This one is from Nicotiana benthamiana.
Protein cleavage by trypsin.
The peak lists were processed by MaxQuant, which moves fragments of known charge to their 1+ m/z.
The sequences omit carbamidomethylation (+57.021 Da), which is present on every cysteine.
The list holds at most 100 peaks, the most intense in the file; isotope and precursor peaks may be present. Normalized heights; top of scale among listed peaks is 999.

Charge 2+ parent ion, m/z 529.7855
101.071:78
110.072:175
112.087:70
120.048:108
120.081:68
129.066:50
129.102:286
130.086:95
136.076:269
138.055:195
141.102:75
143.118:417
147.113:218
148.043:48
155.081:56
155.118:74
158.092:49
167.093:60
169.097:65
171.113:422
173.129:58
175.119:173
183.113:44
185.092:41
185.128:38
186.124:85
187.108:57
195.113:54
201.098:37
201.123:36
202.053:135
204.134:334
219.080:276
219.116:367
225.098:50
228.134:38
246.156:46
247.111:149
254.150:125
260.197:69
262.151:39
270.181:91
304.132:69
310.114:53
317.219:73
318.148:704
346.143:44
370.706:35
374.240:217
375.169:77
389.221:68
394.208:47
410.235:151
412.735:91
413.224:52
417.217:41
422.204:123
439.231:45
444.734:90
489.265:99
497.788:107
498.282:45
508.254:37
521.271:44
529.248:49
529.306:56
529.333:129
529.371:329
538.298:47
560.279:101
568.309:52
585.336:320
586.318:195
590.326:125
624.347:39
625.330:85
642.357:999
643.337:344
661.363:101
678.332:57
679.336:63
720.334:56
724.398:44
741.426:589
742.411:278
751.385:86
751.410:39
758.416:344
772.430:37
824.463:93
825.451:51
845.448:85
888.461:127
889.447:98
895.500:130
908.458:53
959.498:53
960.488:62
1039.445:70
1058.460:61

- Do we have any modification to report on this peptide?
  Modified: yes (oxidation on M3).

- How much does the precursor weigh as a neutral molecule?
  The m/z less the proton mass (1.00728), all multiplied by 2, is 1057.556 Da.

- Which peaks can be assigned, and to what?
  147.113 y1 +K, 204.134 y2 +G, 317.219 y3 +I, 374.240 y4 +G, 585.336 y6 +PN, 642.357 y7 +G, 741.426 y8 +V, 888.461 y9 +M[+15.9949], 444.734 y9^2, 959.498 y10 +A, 171.113 b2 +VA, 318.148 b3 +M[+15.9949], 417.217 b4 +V, 129.102 y1-H2O, 130.086 y1-NH3, 186.124 y2-H2O, 187.108 y2-NH3, 568.309 y6-NH3, 625.330 y7-NH3, 724.398 y8-NH3, 824.463 y9-CH4SO, 412.735 y9-CH4SO^2, 895.500 y10-CH4SO, 254.150 b3-CH4SO, 143.118 a2, 389.221 a4, 497.788 precursor-CH4SO^2, 521.271 precursor-NH3^2, 228.134 internal-GIG, 304.132 internal-M[+15.9949]VG, 375.169 internal-AM[+15.9949]VG, 439.231 internal-PNGIG

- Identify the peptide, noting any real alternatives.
  VAM[+15.9949]VGPNGIGK - very strong

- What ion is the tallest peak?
  m/z 642.357 is identified as y7, representing the last 7 residues (GPNGIGK), charge 1+.